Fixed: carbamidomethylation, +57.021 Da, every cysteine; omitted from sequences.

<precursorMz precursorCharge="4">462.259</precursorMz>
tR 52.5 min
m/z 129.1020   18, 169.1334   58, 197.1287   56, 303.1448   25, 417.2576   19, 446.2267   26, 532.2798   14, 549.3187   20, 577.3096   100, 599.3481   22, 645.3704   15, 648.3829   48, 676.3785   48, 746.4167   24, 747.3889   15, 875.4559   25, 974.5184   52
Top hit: YRISGVPVVETLDNRK
Reliability: 99%
Mods: none | Theoretical neutral mass: 1845.0108 Da | Share of listed intensity explained: 89% | Bond coverage: 8 of 15 | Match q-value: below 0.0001 | Order taken from the database: Y1-G5, P7-V8, N14-K16
Ions assigned:
b5: 577.3096
VP-CO internal: 169.1334
VP internal: 197.1287
y8: 974.5184
a6: 648.3829
b6: 676.3785
b2-NH3: 303.1448
y7: 875.4559
y6: 746.4167
a5: 549.3187
y3: 417.2576
y1-H2O: 129.1020
y5: 645.3704
y4: 532.2798

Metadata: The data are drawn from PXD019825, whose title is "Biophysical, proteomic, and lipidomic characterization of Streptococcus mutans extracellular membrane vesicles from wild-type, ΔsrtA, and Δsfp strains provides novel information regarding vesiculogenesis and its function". The analysed material came from Streptococcus mutans serotype C. Recorded for this sample: material: cytoplasmic membrane; medium: Terleckyj defined medium; genotype: sfp deletion. Proteins were subjected to digestion with trypsin. MS instrument: Q Exactive HF.